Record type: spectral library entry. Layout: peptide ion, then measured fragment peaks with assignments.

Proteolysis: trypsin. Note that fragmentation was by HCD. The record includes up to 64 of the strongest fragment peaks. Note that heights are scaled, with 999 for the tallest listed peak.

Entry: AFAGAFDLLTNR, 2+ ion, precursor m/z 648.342
102.055	88	?
110.071	196	?
120.081	999	imm F
129.065	60	internal-AG
129.102	179	?
130.086	88	?
136.075	279	?
147.112	168	?
157.096	89	?
173.128	77	?
175.119	149	y1
183.149	61	?
185.092	86	?
191.118	615	a2
197.128	78	internal-LT-H2O
199.180	118	?
200.103	100	internal-AGA
201.124	157	?
207.113	72	?
211.143	74	?
215.139	102	internal-LT
217.134	61	?
219.113	522	b2
227.102	67	?
231.098	123	?
233.129	62	?
245.129	82	?
263.138	845	?
271.140	79	?
276.134	72	internal-FAG
290.148	80	b3
303.329	93	?
313.150	81	?
332.159	61	?
347.172	105	b4
373.188	76	y3-NH3
390.211	145	y3
424.185	86	?
428.294	65	?
436.263	72	?
464.264	91	?
503.296	204	y4
555.355	83	?
616.377	277	y5
661.346	65	?
667.333	85	?
724.373	73	?
731.402	268	y6
754.371	125	?
838.549	60	?
851.419	205	?
858.436	80	?
859.438	116	?
878.469	431	y7
887.436	185	?
949.514	207	y8
953.577	207	?
989.487	80	y9-NH3
1006.528	618	y9
1034.511	164	?
1066.648	70	?
1077.567	587	y10
1095.532	109	?
1112.884	69	?
Estimated confidence: almost certain